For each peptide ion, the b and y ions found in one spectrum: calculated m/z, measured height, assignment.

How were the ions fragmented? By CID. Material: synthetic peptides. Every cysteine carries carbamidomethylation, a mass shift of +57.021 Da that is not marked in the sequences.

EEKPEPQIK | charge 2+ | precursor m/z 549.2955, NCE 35
pk 420.253 41.7 = y7^2
pk 476.243 25.0 = b8^2
pk 485.308 83.3 = y4
pk 613.283 8.3 = b5
pk 711.404 100.0 = y6

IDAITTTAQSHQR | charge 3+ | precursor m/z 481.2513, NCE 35
pk 175.119 1.0 = y1
pk 229.118 19.0 = b2
pk 300.155 11.0 = b3
pk 303.178 3.0 = y2
pk 363.686 2.0 = y6^2
pk 413.239 7.0 = b4
pk 414.210 6.0 = y7^2
pk 440.236 2.0 = y3
pk 464.733 13.0 = y8^2
pk 514.287 3.0 = b5
pk 515.257 70.0 = y9^2
pk 527.268 2.0 = y4
pk 571.799 25.0 = y10^2
pk 607.318 100.0 = y11^2
pk 655.327 3.0 = y5
pk 664.831 40.0 = y12^2

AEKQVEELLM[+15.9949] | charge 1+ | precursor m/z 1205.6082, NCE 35
pk 457.241 3.0 = b4
pk 521.264 2.0 = y4
pk 556.309 7.0 = b5
pk 650.307 2.0 = y5
pk 685.352 10.0 = b6
pk 749.375 2.0 = y6
pk 814.394 12.0 = b7
pk 877.434 4.0 = y7
pk 927.478 42.0 = b8
pk 1005.529 11.0 = y8
pk 1040.562 100.0 = b9

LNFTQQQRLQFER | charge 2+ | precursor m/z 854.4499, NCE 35
pk 304.162 6.4 = y2
pk 375.203 10.6 = b3
pk 424.741 4.3 = y6^2
pk 451.230 31.9 = y3
pk 476.250 4.3 = b4
pk 508.767 2.1 = b8^2
pk 552.799 8.5 = y8^2
pk 565.309 6.4 = b9^2
pk 579.289 34.0 = y4
pk 604.309 8.5 = b5
pk 616.828 12.8 = y9^2
pk 629.339 4.3 = b10^2
pk 667.352 12.8 = y10^2
pk 692.373 68.1 = y5
pk 702.873 4.3 = b11^2
pk 732.367 14.9 = b6
pk 740.886 36.2 = y11^2
pk 767.394 6.4 = b12^2
pk 797.908 12.8 = y12^2
pk 976.532 2.1 = y7
pk 1016.527 31.9 = b8
pk 1104.591 2.1 = y8
pk 1129.611 23.4 = b9
pk 1257.670 42.6 = b10
pk 1333.697 2.1 = y10
pk 1404.738 17.0 = b11
pk 1533.781 100.0 = b12

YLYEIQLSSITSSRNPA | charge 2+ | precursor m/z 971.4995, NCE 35
pk 277.155 1.0 = b2
pk 301.151 5.1 = y3
pk 440.218 5.1 = b3
pk 457.252 18.4 = y4
pk 510.259 1.0 = y10^2
pk 544.284 28.6 = y5
pk 566.801 2.0 = y11^2
pk 569.261 14.3 = b4
pk 630.831 2.0 = y12^2
pk 631.316 54.1 = y6
pk 682.345 18.4 = b5
pk 687.373 3.1 = y13^2
pk 732.363 100.0 = y7
pk 751.894 15.3 = y14^2
pk 810.403 25.5 = b6
pk 821.428 20.4 = b14^2
pk 833.426 18.4 = y15^2
pk 845.448 29.6 = y8
pk 878.449 70.4 = b15^2
pk 889.968 5.1 = y16^2
pk 923.487 49.0 = b7
pk 926.976 31.6 = b16^2
pk 932.480 56.1 = y9
pk 1010.519 22.4 = b8
pk 1019.512 79.6 = y10
pk 1097.551 13.3 = b9
pk 1132.596 43.9 = y11
pk 1210.635 17.3 = b10
pk 1260.654 50.0 = y12
pk 1311.683 25.5 = b11
pk 1373.738 15.3 = y13
pk 1398.715 7.1 = b12
pk 1485.747 4.1 = b13
pk 1502.781 8.2 = y14
pk 1641.848 26.5 = b14
pk 1665.844 3.1 = y15
pk 1755.891 50.0 = b15

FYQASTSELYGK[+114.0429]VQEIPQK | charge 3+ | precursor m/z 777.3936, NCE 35
pk 275.171 1.0 = y2
pk 311.139 25.0 = b2
pk 371.708 3.0 = y6^2
pk 372.224 86.0 = y3
pk 421.243 3.0 = y7^2
pk 439.198 28.0 = b3
pk 485.308 23.0 = y4
pk 510.235 22.0 = b4
pk 542.311 8.0 = y8^2
pk 570.822 20.0 = y9^2
pk 597.267 12.0 = b5
pk 614.351 17.0 = y5
pk 652.354 14.0 = y10^2
pk 698.314 6.0 = b6
pk 708.896 9.0 = y11^2
pk 742.409 33.0 = y6
pk 745.352 10.0 = b12^2
pk 785.346 2.0 = b7
pk 794.886 5.0 = b13^2
pk 816.933 19.0 = y13^2
pk 841.478 21.0 = y7
pk 858.915 11.0 = b14^2
pk 867.457 24.0 = y14^2
pk 910.973 77.0 = y15^2
pk 914.389 10.0 = b8
pk 923.436 24.0 = b15^2
pk 946.492 85.0 = y16^2
pk 979.978 35.0 = b16^2
pk 1010.521 100.0 = y17^2
pk 1027.473 12.0 = b9
pk 1028.505 6.0 = b17^2
pk 1083.616 3.0 = y8
pk 1092.053 14.0 = y18^2
pk 1140.637 9.0 = y9
pk 1190.536 10.0 = b10
pk 1247.558 2.0 = b11
pk 1303.700 3.0 = y10
pk 1416.785 2.0 = y11
pk 1489.696 2.0 = b12
pk 1588.764 2.0 = b13
pk 1632.859 2.0 = y13

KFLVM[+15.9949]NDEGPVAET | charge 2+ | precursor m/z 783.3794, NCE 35
pk 249.108 1.0 = y2
pk 320.145 3.0 = y3
pk 389.255 2.0 = b3
pk 488.323 11.0 = b4
pk 516.266 5.0 = y5
pk 573.288 7.0 = y6
pk 574.276 4.0 = b10^2
pk 623.810 8.0 = b11^2
pk 635.359 5.0 = b5
pk 659.329 31.0 = b12^2
pk 702.330 4.0 = y7
pk 723.850 100.0 = b13^2
pk 749.401 2.0 = b6
pk 817.357 1.0 = y8
pk 864.428 6.0 = b7
pk 931.400 3.0 = y9
pk 993.471 14.0 = b8
pk 1050.492 11.0 = b9
pk 1078.436 7.0 = y10
pk 1177.504 3.0 = y11
pk 1246.614 38.0 = b11
pk 1290.588 2.0 = y12
pk 1317.651 20.0 = b12

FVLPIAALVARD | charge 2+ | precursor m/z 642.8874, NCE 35
pk 247.144 24.0 = b2
pk 290.146 4.0 = y2
pk 360.228 20.0 = b3
pk 361.183 15.0 = y3
pk 414.751 1.0 = y8^2
pk 457.281 2.0 = b4
pk 460.251 12.0 = y4
pk 463.277 17.0 = y9^2
pk 519.819 61.0 = y10^2
pk 569.353 4.0 = y11^2
pk 570.365 11.0 = b5
pk 573.336 9.0 = y5
pk 576.369 90.0 = b11^2
pk 712.439 8.0 = b7
pk 715.410 9.0 = y7
pk 825.523 9.0 = b8
pk 828.494 5.0 = y8
pk 924.592 9.0 = b9
pk 925.547 100.0 = y9
pk 995.629 5.0 = b10
pk 1038.631 27.0 = y10
pk 1151.730 2.0 = b11

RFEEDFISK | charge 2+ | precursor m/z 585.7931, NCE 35
pk 234.145 47.0 = y2
pk 304.177 2.0 = b2
pk 339.148 2.0 = b5^2
pk 347.229 11.0 = y3
pk 412.682 12.0 = b6^2
pk 433.219 8.0 = b3
pk 434.208 2.0 = y7^2
pk 469.224 1.0 = b7^2
pk 494.297 64.0 = y4
pk 507.743 10.0 = y8^2
pk 512.740 7.0 = b8^2
pk 562.262 18.0 = b4
pk 609.324 8.0 = y5
pk 677.289 100.0 = b5
pk 738.367 7.0 = y6
pk 824.357 50.0 = b6
pk 867.409 2.0 = y7
pk 937.441 96.0 = b7
pk 1014.478 6.0 = y8
pk 1024.473 30.0 = b8

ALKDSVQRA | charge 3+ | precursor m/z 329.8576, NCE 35
pk 157.115 15.2 = b3^2
pk 185.128 12.7 = b2
pk 187.611 3.8 = y3^2
pk 237.145 2.5 = y4^2
pk 246.156 1.3 = y2
pk 258.145 2.5 = b5^2
pk 307.679 17.7 = b6^2
pk 374.215 94.9 = y3
pk 402.222 100.0 = y7^2
pk 449.759 5.1 = b8^2
pk 458.764 21.5 = y8^2
pk 515.282 6.3 = b5

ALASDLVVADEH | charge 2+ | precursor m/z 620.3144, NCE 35
pk 185.128 6.0 = b2
pk 256.166 8.0 = b3
pk 285.119 7.0 = y2
pk 343.198 4.0 = b4
pk 400.146 44.0 = y3
pk 458.225 12.0 = b5
pk 471.183 98.0 = y4
pk 492.735 1.0 = y9^2
pk 528.254 79.0 = y10^2
pk 570.252 100.0 = y5
pk 571.309 57.0 = b6
pk 584.796 8.0 = y11^2
pk 669.320 58.0 = y6
pk 670.377 77.0 = b7
pk 769.445 52.0 = b8
pk 782.404 25.0 = y7
pk 840.483 45.0 = b9
pk 897.431 17.0 = y8
pk 955.509 8.0 = b10
pk 984.463 33.0 = y9
pk 1055.500 59.0 = y10
pk 1084.552 20.0 = b11

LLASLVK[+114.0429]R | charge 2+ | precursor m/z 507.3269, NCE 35
pk 175.119 5.0 = y1
pk 227.175 9.0 = b2
pk 298.213 4.0 = b3
pk 315.208 1.0 = y4^2
pk 385.245 6.0 = b4
pk 394.243 25.0 = y6^2
pk 417.257 12.0 = y2
pk 420.271 2.0 = b7^2
pk 450.785 12.0 = y7^2
pk 498.329 100.0 = b5
pk 516.325 15.0 = y3
pk 597.397 4.0 = b6
pk 629.409 5.0 = y4
pk 716.441 10.0 = y5
pk 787.478 20.0 = y6
pk 839.535 4.0 = b7
pk 900.562 2.0 = y7

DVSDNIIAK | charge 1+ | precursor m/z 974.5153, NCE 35
pk 302.135 2.0 = b3
pk 331.234 18.0 = y3
pk 417.162 4.0 = b4
pk 444.318 11.0 = y4
pk 531.205 21.0 = b5
pk 558.361 50.0 = y5
pk 644.289 100.0 = b6
pk 673.388 9.0 = y6
pk 757.373 31.0 = b7
pk 760.420 27.0 = y7
pk 828.410 20.0 = b8
pk 859.488 49.0 = y8

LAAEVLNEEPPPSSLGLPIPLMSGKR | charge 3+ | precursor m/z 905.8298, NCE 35
pk 385.208 1.0 = b4
pk 394.726 4.0 = y7^2
pk 447.267 1.0 = y4
pk 484.277 4.0 = b5
pk 499.794 5.0 = y9^2
pk 578.308 1.0 = y5
pk 584.847 2.0 = y11^2
pk 597.361 4.0 = b6
pk 711.404 2.0 = b7
pk 788.445 9.0 = y7
pk 825.474 5.0 = y16^2
pk 840.446 7.0 = b8
pk 874.000 100.0 = y17^2
pk 938.522 22.0 = y18^2
pk 969.489 12.0 = b9
pk 998.582 9.0 = y9
pk 1003.043 17.0 = y19^2
pk 1060.064 34.0 = y20^2
pk 1066.542 1.0 = b10
pk 1116.606 30.0 = y21^2
pk 1166.141 7.0 = y22^2
pk 1168.687 2.0 = y11
pk 1230.662 3.0 = y23^2
pk 1266.181 3.0 = y24^2
pk 1717.901 2.0 = b17